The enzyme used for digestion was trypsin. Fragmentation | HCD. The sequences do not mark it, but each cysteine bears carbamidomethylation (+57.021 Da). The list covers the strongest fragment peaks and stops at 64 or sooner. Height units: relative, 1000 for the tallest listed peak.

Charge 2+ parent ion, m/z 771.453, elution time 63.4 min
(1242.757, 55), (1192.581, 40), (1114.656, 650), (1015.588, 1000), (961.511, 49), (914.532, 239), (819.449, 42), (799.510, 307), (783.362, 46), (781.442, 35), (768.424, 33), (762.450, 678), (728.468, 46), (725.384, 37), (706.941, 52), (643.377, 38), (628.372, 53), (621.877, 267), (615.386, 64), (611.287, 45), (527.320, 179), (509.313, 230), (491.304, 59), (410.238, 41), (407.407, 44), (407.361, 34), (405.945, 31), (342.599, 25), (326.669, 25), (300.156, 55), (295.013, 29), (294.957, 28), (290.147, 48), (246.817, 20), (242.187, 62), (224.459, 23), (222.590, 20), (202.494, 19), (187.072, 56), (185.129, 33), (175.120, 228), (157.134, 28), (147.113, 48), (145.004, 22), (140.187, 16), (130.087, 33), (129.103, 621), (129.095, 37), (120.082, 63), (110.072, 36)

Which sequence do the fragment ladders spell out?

Neutral mass 1540.891 Da (precursor m/z 771.453, 2+).

y series, C-terminal residue first, counted from water plus a proton (19.018):
y1 175.120: +156.102 = R
y2 290.147: +115.027 = D
y 615.386: +325.239 = a gap that this step does not resolve
y 728.468: +113.082 = L/I
y 799.510: +71.042 = A
y 914.532: +115.022 = D
y 1015.588: +101.056 = T
y 1114.656: +99.068 = V
y 1242.757: +128.101 = K
The last y ion falls 299.14 short of MH+, which corresponds to a gap that this step does not resolve

b-ion series, N-terminus onward, starting at 1.007 (a proton):
b 187.072: +186.065 = possibly W, or A + D, or E + G (order not shown)
b 300.156: +113.084 = L/I
b 527.320: +227.164 = possibly K + V (order not shown)
b 628.372: +101.052 = T

Combined: [186.065 Da]LKVTDAL[325.239 Da]DR. These steps give only the mass of each gap. Read L as L or I.

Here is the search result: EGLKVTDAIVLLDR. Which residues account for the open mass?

186.065 = EG (calculated 186.064)
325.239 = VLL (calculated 325.237)
Peptide mass: 1540.882 Da (calculated).

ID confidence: high, 99%
Ions assigned:
- 157.134: int(AI-CO)
- 175.120: y1
- 185.129: int(AI)
- 187.072: b2
- 242.187: int(LK)
- 290.147: y2
- 300.156: b3
- 410.238: b4-H2O
- 509.313: b5-H2O
- 527.320: b5
- 615.386: y5
- 621.877: y11(2+)
- 628.372: b6
- 706.941: y13(2+)
- 725.384: b7-H2O
- 728.468: y6
- 762.450: parent-H2O(2+)
- 799.510: y7
- 914.532: y8
- 1015.588: y9
- 1114.656: y10
- 1242.757: y11